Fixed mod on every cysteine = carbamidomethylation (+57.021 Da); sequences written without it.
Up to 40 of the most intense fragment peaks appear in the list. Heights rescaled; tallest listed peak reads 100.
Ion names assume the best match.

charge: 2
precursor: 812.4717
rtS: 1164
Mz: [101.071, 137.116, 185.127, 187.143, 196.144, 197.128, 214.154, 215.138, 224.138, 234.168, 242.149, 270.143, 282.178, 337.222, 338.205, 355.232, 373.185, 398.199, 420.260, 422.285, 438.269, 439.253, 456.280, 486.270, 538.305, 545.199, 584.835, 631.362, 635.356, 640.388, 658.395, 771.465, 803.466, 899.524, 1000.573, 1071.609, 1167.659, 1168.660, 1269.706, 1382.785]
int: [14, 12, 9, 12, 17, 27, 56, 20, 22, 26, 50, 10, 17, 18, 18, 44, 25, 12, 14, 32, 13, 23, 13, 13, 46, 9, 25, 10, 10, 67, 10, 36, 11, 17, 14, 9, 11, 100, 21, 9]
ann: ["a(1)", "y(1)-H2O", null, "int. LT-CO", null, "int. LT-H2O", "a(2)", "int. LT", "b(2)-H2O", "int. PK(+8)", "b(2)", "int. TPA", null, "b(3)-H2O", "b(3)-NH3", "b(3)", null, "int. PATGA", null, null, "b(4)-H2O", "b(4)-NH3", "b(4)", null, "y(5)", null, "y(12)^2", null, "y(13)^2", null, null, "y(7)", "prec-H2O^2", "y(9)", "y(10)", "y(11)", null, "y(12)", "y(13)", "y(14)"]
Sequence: QLLTPATGAPK(+8)PQGTK(+8)
Confidence in the match: 99%
Chemical formula: C59[13C]12H122N16[15N]4O22 | Theoretical neutral mass: 1622.9327 Da | Matched intensity: 75% | Bond coverage: 8 of 15 | Protein: DNA-directed RNA polymerase I subunit RPA1 (POLR1A, O95602)

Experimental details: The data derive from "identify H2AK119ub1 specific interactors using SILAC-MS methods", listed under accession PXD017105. The specimen is from Homo sapiens. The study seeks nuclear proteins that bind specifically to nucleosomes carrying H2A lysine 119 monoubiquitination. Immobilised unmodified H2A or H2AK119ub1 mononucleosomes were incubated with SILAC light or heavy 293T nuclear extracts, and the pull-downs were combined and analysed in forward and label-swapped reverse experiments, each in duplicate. Sample conditions: strain: HEK293T; material: nuclear extract pull-down; extract: mononucleosome pull-down, in-gel digest; bait: H2AK119ub1 mononucleosome and unmodified H2A mononucleosome mixed. Protease used: trypsin. The measurements used Q Exactive as the mass spectrometer and HCD for fragmentation.